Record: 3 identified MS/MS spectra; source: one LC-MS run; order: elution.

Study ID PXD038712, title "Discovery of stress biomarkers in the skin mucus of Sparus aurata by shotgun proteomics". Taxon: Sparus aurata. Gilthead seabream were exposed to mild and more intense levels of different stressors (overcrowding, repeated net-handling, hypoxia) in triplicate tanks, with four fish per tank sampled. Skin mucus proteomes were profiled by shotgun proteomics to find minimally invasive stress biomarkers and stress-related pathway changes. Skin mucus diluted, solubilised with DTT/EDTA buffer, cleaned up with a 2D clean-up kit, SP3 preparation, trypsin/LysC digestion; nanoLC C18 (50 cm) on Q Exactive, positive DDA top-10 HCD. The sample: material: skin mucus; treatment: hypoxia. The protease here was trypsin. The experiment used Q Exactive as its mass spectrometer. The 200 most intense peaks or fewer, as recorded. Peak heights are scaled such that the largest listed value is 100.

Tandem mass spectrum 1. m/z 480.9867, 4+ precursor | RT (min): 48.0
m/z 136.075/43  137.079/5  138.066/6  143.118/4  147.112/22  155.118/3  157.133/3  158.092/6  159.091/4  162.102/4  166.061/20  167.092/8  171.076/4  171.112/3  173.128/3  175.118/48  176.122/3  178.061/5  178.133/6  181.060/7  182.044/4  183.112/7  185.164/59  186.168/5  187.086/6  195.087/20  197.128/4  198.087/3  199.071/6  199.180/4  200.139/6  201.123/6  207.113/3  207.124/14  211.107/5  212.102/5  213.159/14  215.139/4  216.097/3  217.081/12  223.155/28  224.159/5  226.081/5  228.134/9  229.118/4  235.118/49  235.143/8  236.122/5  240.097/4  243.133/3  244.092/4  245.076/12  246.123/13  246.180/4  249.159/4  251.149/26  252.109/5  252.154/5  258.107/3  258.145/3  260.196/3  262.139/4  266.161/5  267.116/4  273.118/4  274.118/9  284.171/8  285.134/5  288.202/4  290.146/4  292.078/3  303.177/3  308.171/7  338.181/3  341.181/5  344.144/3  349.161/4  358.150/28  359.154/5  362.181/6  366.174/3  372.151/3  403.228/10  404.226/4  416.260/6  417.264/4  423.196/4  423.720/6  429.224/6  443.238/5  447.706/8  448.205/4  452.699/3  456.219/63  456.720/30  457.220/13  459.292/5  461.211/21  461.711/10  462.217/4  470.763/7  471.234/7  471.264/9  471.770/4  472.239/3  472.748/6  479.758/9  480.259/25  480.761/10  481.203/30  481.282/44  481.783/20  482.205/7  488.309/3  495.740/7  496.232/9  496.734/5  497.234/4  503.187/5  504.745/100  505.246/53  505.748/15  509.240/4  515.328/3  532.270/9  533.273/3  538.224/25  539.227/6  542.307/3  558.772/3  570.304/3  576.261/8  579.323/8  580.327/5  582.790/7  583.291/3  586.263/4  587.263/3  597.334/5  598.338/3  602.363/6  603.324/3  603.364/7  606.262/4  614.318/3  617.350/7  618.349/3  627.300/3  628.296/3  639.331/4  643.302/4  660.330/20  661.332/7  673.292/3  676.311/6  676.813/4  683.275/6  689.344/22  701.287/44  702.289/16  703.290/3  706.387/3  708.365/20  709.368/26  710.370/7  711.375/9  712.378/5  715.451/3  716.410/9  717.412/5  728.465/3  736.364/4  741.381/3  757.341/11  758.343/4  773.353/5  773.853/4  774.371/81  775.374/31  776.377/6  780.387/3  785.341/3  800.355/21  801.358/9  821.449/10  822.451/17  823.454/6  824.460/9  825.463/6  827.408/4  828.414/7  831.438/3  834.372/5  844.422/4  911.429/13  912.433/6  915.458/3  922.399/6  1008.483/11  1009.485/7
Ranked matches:
* IVYGHLDDPHNQEIDR 0.99
Fragment annotation: [(136.075, "immonium Y"), (137.079, "immonium Y isotope"), (158.092, "y1-NH3"), (175.118, "y1"), (176.122, "y1 isotope"), (185.164, "a2"), (186.168, "a2 isotope"), (213.159, "b2"), (273.118, "y2-NH3"), (290.146, "y2"), (308.171, "internal-GHL"), (344.144, "internal-LDD"), (349.161, "internal-PHN"), (358.150, "internal-YGH"), (359.154, "internal-YGH isotope"), (366.174, "internal-HLD"), (372.151, "internal-NQE"), (403.228, "y3"), (423.196, "internal-GHLD"), (447.706, "y7-NH3++"), (448.205, "y7-NH3++ isotope"), (456.219, "y7++"), (456.720, "y7++ isotope"), (457.220, "internal-VYGH"), (471.234, "internal-YGHL"), (472.239, "internal-YGHL isotope"), (481.203, "internal-HLDD"), (482.205, "internal-HLDD isotope"), (495.740, "y8-H2O++"), (496.232, "y8-NH3++"), (496.734, "y8-NH3++ isotope"), (497.234, "y8-NH3++ 2nd isotope"), (504.745, "y8++"), (505.246, "y8++ isotope"), (505.748, "y8++ 2nd isotope"), (532.270, "y4"), (533.273, "y4 isotope"), (542.307, "a5"), (570.304, "b5"), (606.262, "internal-PHNQE"), (643.302, "y5-NH3"), (660.330, "y5"), (661.332, "y5 isotope"), (676.311, "y11++"), (676.813, "y11++ isotope"), (757.341, "y6-NH3"), (758.343, "y6-NH3 isotope"), (773.353, "y13++"), (773.853, "y13++ isotope"), (774.371, "y6"), (775.374, "y6 isotope"), (776.377, "y6 2nd isotope"), (911.429, "y7"), (912.433, "y7 isotope"), (1008.483, "y8"), (1009.485, "y8 isotope")]

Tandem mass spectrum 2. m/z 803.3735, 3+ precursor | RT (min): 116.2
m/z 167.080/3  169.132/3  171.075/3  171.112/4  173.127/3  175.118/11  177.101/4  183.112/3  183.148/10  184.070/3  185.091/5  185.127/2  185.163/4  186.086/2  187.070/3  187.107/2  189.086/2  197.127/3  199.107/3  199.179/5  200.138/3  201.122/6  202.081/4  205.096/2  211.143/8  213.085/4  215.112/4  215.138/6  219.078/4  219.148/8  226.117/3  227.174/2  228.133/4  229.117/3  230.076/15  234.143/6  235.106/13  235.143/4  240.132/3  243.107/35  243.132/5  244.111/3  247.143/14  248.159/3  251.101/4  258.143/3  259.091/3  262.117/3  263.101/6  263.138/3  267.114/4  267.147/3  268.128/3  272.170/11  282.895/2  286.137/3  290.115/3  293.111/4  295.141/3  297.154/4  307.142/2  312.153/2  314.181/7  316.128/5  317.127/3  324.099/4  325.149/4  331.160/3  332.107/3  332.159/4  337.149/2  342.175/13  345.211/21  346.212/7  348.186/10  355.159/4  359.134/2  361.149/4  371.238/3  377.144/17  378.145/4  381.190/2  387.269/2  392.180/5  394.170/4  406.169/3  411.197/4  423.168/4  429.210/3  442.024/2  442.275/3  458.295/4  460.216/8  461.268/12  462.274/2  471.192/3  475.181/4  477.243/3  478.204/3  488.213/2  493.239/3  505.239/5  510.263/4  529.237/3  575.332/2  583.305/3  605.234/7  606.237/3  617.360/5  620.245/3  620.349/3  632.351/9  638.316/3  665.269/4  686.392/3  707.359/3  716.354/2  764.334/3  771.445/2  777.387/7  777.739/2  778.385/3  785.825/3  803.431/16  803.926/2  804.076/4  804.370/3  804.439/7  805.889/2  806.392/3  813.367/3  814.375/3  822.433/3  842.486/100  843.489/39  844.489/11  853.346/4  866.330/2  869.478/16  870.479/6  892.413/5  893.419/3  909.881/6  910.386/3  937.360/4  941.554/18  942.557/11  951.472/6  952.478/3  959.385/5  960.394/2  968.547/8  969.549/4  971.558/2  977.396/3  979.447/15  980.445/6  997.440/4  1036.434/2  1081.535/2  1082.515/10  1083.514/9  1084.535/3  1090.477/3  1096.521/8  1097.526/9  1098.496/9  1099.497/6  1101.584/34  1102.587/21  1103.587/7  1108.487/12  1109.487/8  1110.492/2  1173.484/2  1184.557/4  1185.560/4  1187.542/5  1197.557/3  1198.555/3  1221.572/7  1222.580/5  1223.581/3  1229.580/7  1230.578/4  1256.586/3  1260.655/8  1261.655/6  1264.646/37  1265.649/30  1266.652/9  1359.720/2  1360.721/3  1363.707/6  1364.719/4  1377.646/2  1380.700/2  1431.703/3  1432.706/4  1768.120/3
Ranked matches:
* WETGMPSTSPIIESDC[Carbamidomethyl]GVLNSK 0.90
Fragment annotation: [(234.143, "y2"), (316.128, "b2"), (331.160, "y3-NH3"), (348.186, "y3"), (461.268, "y4"), (462.274, "y4 isotope"), (605.234, "b5"), (606.237, "b5 isotope"), (617.360, "y6"), (707.359, "y13-H2O++"), (716.354, "y13++"), (777.387, "y7"), (778.385, "y7 isotope"), (892.413, "y8"), (893.419, "y8 isotope"), (959.385, "b9-H2O"), (960.394, "b9-H2O isotope"), (977.396, "b9"), (979.447, "y9"), (980.445, "y9 isotope"), (1090.477, "y10-H2O"), (1108.487, "y10"), (1109.487, "y10 isotope"), (1110.492, "y10 2nd isotope"), (1187.542, "b11"), (1221.572, "y11"), (1222.580, "y11 isotope"), (1223.581, "y11 2nd isotope"), (1431.703, "y13"), (1432.706, "y13 isotope")]
Probably mixed in: GGQVYC[Carbamidomethyl]VPIGGMLVR (2+), giving y1 175.118, b3 243.107, b4 342.175, y3 387.269, b5 505.239, y5 575.332, y6 632.351, b6 665.269, b7 764.334, y8 842.486, y9 941.554, y10 1101.584, y11 1264.646, y12 1363.707

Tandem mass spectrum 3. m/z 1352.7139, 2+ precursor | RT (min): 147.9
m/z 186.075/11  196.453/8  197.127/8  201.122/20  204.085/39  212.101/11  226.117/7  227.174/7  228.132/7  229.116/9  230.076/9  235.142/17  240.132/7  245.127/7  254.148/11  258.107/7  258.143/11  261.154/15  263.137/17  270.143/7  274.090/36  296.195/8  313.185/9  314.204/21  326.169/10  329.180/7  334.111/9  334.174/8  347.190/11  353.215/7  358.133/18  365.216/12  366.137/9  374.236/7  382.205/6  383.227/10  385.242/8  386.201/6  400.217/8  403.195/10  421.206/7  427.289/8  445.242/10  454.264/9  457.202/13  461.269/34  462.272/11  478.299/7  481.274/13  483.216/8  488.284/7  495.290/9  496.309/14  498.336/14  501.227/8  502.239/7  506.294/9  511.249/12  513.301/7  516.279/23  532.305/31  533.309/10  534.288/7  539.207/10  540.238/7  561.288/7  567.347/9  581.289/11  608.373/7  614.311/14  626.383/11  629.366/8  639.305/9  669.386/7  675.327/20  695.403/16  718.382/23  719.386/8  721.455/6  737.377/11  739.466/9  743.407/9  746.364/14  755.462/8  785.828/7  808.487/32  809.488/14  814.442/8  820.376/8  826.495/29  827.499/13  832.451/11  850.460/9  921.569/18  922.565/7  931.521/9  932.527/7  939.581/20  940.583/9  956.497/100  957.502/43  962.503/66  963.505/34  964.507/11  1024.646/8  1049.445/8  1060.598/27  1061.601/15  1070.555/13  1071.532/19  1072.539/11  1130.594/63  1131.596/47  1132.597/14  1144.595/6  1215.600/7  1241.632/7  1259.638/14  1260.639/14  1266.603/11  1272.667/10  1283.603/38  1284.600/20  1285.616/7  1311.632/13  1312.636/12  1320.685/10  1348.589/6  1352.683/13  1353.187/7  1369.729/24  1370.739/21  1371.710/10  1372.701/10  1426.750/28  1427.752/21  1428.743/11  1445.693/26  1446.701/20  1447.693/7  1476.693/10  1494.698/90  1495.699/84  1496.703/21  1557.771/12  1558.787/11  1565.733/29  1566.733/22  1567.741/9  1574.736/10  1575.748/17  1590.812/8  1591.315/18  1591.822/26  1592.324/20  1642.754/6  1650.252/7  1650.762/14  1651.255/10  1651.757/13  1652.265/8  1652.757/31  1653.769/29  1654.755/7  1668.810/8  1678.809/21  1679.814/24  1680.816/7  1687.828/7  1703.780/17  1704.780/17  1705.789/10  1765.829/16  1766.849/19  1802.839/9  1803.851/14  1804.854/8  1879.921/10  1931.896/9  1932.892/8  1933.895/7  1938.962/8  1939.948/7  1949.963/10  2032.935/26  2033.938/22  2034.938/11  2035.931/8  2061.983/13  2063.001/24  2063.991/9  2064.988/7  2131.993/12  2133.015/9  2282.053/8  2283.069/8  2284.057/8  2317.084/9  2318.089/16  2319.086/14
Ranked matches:
* TVLLSIQALLSAPNPDDPLANDVAEK 0.90
Fragment annotation: [(201.122, "b2"), (258.143, "y2-H2O"), (296.195, "b3-H2O"), (313.185, "internal-IQA"), (314.204, "b3"), (326.169, "internal-DPL"), (329.180, "y3-H2O"), (347.190, "y3"), (385.242, "internal-ALLS"), (400.217, "internal-SIQA"), (427.289, "b4"), (496.309, "b5-H2O"), (511.249, "internal-PLAND"), (539.207, "internal-PNPDD"), (561.288, "y5"), (675.327, "y6"), (746.364, "y7"), (755.462, "b7"), (808.487, "b8-H2O"), (809.488, "b8-H2O isotope"), (826.495, "b8"), (827.499, "b8 isotope"), (921.569, "b9-H2O"), (922.565, "b9-H2O isotope"), (939.581, "b9"), (940.583, "b9 isotope"), (956.497, "y9"), (957.502, "y9 isotope"), (1071.532, "y10"), (1072.539, "y10 isotope"), (1283.603, "y12"), (1284.600, "y12 isotope"), (1476.693, "y14-H2O"), (1494.698, "y14"), (1495.699, "y14 isotope"), (1496.703, "y14 2nd isotope"), (1565.733, "y15"), (1566.733, "y15 isotope"), (1567.741, "y15 2nd isotope"), (1652.757, "y16"), (1653.769, "y16 isotope"), (1949.963, "y19")]